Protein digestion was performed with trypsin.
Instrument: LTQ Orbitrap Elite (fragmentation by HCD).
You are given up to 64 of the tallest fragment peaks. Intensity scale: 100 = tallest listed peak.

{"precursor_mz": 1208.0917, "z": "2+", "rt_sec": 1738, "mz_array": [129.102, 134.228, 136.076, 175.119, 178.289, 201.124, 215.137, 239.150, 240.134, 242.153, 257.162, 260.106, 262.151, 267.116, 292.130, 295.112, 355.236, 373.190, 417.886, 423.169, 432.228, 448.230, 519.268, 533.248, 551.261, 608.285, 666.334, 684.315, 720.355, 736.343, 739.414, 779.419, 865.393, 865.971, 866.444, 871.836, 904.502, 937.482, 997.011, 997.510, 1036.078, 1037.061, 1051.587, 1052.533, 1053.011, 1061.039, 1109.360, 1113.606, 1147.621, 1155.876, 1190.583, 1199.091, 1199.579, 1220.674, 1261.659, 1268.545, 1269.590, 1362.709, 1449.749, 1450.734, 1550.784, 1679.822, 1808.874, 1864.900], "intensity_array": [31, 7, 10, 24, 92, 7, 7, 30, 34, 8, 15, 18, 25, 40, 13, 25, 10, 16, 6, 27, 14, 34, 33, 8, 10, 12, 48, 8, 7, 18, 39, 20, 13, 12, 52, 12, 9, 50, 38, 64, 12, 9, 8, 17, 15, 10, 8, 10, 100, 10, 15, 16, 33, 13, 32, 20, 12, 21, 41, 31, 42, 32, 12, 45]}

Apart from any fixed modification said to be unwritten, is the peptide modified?
No, there is none to report.

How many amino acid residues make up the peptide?
Length: 21 residues.

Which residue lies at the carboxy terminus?
R, that is, arginine.

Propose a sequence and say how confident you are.
MYQKGQETSTNPIASIFAWSR, 0.99

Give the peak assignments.
- y1+, 175.119
- y2+, 262.151
- y3+, 448.230
- y4+, 519.268
- y5+, 666.334
- y6+, 779.419
- y7+, 866.444
- y8+, 937.482
- y10+, 1147.621
- y11+, 1261.659
- y12+, 1362.709
- y13+, 1449.749
- y14+, 1550.784
- y15+, 1679.822
- y17+, 1864.900
- y18++, 997.011
- y19++, 1061.039
- b2+, 295.112
- b3+, 423.169
- b4+, 551.261
- b5+, 608.285
- b6+, 736.343
- b7+, 865.393
- b11+, 1268.545
- y19-NH3++, 1052.533
- b4-H2O+, 533.248
- a2+, 267.116
- p-H2O++, 1199.091
- p-NH3++, 1199.579
- int SI, 201.124
- int QK, 257.162
- int YQ, 292.130
- imm. Y, 136.076
- y18++ isotope, 997.510

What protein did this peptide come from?
Isocitrate dehydrogenase [NADP] cytoplasmic (Idh1, O88844), residues 318 to 338.

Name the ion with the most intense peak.
m/z: 1147.621 | Ion: y10+ | Description: the last 10 residues (PIASIFAWSR), charge 1+